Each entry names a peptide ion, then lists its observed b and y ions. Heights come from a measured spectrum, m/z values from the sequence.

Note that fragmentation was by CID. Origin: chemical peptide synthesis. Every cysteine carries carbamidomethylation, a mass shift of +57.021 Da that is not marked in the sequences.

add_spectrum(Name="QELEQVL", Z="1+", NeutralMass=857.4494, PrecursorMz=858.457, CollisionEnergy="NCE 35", peakList=[(727.362,100,"b6"),(628.294,18,"b5"),(371.193,14,"b3"),(500.235,12,"b4"),(601.356,5,"y5"),(258.108,4,"b2"),(488.271,3,"y4"),(359.229,2,"y3")])

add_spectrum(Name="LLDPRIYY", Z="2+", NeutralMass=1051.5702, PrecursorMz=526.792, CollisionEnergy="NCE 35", peakList=[(826.409,100,"y6"),(711.382,73,"y5"),(227.175,33,"b2"),(342.202,29,"b3"),(871.504,18,"b7"),(436.255,13,"b7++"),(470.250,11,"y7++"),(708.440,9,"b6"),(182.081,6,"y1"),(413.708,6,"y6++"),(345.145,5,"y2"),(939.493,5,"y7"),(439.255,3,"b4"),(595.356,2,"b5"),(354.724,1,"b6++"),(356.195,1,"y5++"),(614.330,1,"y4")])

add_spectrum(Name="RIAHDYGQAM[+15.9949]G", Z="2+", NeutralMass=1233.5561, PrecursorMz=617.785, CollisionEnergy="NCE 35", peakList=[(580.269,100,"b10++"),(506.752,45,"b9++"),(593.315,29,"b5"),(941.459,18,"b8"),(756.379,16,"b6"),(1012.496,16,"b9"),(478.288,15,"b4"),(471.233,14,"b8++"),(757.282,12,"y7"),(642.255,11,"y6"),(294.112,8,"y3"),(479.192,8,"y5"),(813.400,6,"b7"),(223.075,5,"y2"),(341.230,5,"b3"),(894.341,5,"y8"),(539.735,3,"y10++"),(270.192,2,"b2"),(422.170,2,"y4"),(965.378,2,"y9")])

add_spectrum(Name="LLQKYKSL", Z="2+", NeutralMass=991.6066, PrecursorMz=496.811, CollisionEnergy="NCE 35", peakList=[(440.269,100,"y7++"),(766.446,91,"y6"),(431.263,56,"b7++"),(774.487,56,"b6"),(638.387,48,"y5"),(227.175,39,"b2"),(219.134,31,"y2"),(383.727,28,"y6++"),(510.292,26,"y4"),(646.392,20,"b5"),(347.229,19,"y3"),(355.234,19,"b3"),(387.747,15,"b6++"),(879.530,14,"y7"),(483.329,11,"b4"),(861.519,6,"b7"),(242.168,4,"b4++"),(319.697,1,"y5++")])

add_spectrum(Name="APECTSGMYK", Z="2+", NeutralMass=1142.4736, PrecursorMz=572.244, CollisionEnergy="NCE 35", peakList=[(536.726,100,"y9++"),(846.348,24,"y7"),(975.391,18,"y8"),(686.318,11,"y6"),(423.678,6,"y7++"),(458.170,6,"b4"),(585.270,6,"y5"),(498.238,5,"y4"),(310.176,4,"y2"),(298.140,3,"b3"),(834.312,3,"b8"),(997.375,3,"b9"),(488.199,2,"y8++"),(559.218,2,"b5"),(169.097,1,"b2"),(441.217,1,"y3")])

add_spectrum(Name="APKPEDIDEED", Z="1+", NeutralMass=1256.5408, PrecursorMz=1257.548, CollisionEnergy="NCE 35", peakList=[(961.363,100,"y8"),(1089.458,91,"y9"),(1124.511,68,"b10"),(995.468,33,"b9"),(866.425,28,"b8"),(751.398,22,"b7"),(638.314,12,"b6"),(1186.511,9,"y10"),(523.287,5,"b5"),(864.310,5,"y7"),(620.241,2,"y5"),(735.268,1,"y6")])